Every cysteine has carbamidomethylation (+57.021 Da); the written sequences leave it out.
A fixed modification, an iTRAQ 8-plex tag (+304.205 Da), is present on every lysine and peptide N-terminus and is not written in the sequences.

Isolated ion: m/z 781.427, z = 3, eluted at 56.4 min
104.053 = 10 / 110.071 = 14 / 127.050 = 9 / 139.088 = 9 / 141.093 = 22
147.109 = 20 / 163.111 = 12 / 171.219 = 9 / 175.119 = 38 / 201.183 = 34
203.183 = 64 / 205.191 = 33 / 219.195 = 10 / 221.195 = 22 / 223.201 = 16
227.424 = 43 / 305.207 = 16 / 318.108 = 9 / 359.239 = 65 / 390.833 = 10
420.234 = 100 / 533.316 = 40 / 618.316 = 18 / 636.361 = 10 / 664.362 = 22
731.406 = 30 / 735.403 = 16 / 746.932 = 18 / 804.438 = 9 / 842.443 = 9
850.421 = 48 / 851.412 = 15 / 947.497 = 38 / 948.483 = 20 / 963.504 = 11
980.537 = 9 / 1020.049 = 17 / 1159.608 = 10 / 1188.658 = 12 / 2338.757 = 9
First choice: DLMADLKSELSGDLAR - confident
Modified residues: only the fixed ones
Molecular formula: C86[13C]14H172N26[15N]2O33S
Intensity explained: 49%
Measured neutral mass: 2341.259 Da
Order taken from the database: K7-E9, S11-D13, L14-A15
Peak identities: immonium M at 104.053, y1 at 175.119, MAD internal at 318.108, y3 at 359.239, b1 at 420.234, b2 at 533.316, y6 at 618.316, a3 at 636.361, b3 at 664.362, y7 at 731.406, b4 at 735.403, y11 2+ at 746.932, y12 2+ at 804.438, y8-H2O at 842.443, b5 at 850.421, b6 at 963.504

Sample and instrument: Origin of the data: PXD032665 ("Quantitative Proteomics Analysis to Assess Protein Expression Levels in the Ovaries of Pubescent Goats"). Material from Capra hircus was analysed. Experimental condition: strain: Anhui white goat; material: ovary; itraq mix: prepubertal and pubertal ovaries. Proteolysis: trypsin. Source instrument: Q Exactive HF.